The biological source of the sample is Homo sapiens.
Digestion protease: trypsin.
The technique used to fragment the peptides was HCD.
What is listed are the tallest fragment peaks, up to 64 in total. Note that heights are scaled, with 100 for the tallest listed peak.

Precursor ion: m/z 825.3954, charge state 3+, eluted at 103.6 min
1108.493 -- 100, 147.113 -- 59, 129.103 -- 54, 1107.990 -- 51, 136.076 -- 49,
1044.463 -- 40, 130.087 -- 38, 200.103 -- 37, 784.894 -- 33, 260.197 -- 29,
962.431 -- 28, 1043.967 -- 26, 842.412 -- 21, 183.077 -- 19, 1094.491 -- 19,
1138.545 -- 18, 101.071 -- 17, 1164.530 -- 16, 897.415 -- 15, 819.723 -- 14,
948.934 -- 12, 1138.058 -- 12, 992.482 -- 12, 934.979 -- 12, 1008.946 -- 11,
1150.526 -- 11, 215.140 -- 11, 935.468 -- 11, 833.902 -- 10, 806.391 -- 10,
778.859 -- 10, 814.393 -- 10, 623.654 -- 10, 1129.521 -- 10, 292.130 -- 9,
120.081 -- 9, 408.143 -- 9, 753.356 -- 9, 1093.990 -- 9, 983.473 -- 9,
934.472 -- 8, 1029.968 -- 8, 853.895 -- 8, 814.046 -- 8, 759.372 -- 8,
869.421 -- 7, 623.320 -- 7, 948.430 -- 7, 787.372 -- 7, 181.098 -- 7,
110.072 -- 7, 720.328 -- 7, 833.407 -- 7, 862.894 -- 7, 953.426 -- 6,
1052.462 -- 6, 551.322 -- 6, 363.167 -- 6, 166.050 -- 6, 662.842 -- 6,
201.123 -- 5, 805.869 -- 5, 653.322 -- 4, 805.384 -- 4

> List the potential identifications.
AQYEDIAN[Deamidated]RSRAEAESMYQIK (prob. 99%)

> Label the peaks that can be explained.
y1 +K = 147.113; y2 +I = 260.197; y4 +YQ = 551.322; y13++ = 784.894; y14++ +N[Deamidated] = 842.412; y16++ +IA = 934.472; b2 +AQ = 200.103; b3 +Y = 363.167; b6 +EDI = 720.328; b11++ = 653.322; b13++ +AE = 753.356; b17++ = 962.431; b18++ +Y = 1043.967; b19++ +Q = 1107.990; b20++ +I = 1164.530; y1-H2O = 129.103; y1-NH3 = 130.087; y14-H2O++ = 833.407; y14-NH3++ = 833.902; y15-NH3++ = 869.421; y17-NH3++ = 983.473; y19-NH3++ = 1129.521; b2-NH3 = 183.077; b9-H2O = 1044.463; b17-H2O++ = 953.426; parent-NH3+++ = 819.723; int(QY) = 292.130; int(YED) = 408.143; immonium Q = 101.071; immonium Y = 136.076; y16++ iso1 = 934.979; b19++ iso1 = 1108.493